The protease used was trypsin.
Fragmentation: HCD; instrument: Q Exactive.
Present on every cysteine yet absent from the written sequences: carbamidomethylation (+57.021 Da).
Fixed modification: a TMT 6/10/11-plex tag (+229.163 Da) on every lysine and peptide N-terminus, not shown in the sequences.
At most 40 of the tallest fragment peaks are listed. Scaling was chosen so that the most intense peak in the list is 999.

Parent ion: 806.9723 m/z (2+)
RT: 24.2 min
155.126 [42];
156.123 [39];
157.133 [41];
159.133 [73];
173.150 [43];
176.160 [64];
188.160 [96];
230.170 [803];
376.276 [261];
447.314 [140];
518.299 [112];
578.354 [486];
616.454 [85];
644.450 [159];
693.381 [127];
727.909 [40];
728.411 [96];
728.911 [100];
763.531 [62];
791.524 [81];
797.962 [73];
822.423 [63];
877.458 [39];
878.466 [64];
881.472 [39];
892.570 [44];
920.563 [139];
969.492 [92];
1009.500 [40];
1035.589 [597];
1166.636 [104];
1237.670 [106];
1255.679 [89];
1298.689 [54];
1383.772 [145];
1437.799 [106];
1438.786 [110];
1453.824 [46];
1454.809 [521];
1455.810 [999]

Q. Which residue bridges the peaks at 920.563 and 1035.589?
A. The step is 115.026; aspartate (D) has residue mass 115.027 and matches it.

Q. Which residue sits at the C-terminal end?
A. K, lysine.

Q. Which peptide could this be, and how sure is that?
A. GKFEDMAK
Assignment confidence: firm

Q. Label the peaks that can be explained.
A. 230.170 whole tag | 376.276 y1 | 447.314 y2 | 518.299 b5 2+ | 578.354 y3 | 616.454 a2 | 644.450 b2 | 693.381 y4 | 763.531 a3 | 791.524 b3 | 797.962 prec-H2O 2+ | 822.423 y5 | 892.570 a4 | 920.563 b4 | 969.492 y6 | 1035.589 b5 | 1166.636 b6 | 1237.670 b7